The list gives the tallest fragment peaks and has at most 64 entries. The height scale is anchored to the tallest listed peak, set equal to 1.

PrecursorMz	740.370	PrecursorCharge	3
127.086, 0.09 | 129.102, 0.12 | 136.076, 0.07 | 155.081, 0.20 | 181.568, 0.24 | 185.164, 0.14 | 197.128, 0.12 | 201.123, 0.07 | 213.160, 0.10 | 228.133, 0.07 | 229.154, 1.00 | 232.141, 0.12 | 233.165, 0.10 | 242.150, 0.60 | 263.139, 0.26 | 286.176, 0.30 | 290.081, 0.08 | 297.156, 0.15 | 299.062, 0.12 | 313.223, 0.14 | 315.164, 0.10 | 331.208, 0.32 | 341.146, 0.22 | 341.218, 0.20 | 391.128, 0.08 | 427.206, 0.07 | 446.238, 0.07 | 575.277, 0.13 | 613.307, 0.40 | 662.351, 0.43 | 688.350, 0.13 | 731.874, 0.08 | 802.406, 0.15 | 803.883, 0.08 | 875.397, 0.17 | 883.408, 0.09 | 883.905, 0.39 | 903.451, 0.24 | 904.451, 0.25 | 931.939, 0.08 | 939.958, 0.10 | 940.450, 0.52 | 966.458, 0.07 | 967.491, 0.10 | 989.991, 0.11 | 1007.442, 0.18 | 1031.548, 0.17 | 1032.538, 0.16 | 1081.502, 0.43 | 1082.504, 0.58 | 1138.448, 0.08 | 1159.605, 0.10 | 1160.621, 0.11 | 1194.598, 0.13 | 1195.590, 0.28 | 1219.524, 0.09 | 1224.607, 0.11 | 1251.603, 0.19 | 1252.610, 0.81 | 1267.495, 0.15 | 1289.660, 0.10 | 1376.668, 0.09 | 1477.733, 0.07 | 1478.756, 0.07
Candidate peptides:
#1 GALVIC[+57.0215]ETSEQKTNLEDVGR	99%
Mods: carbamidomethylation on C6; Molecular formula: C91H155N27O35S; Calculated monoisotopic mass: 2218.0900 Da; Explained intensity: 21%; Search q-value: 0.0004; Precursor neutral mass: 2218.088 Da; Specificity: one end was not made by the enzyme; Stretches of unproven order: G1-L3, C6-E10, N14-L15, G19-R20
Fragment ions: 232.14 (y_2+), 242.15 (b_3+), 313.22 (a_4+), 331.21 (y_3+), 341.22 (b_4+), 446.24 (y_4+), 575.28 (y_5+), 802.41 (y_7+), 883.41 (y_15++), 903.45 (y_8+), 904.45 (y_8+ iso1), 939.96 (y_16++), 1031.55 (y_9+), 1159.61 (y_10+)

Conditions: The biological material was derived from Homo sapiens. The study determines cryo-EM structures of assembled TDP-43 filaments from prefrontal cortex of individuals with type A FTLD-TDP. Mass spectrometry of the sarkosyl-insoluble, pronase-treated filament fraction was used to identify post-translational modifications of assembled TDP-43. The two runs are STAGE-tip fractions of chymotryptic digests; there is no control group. The enzyme used for digestion was chymotrypsin. The measurements used Orbitrap Eclipse as the mass spectrometer and HCD for fragmentation.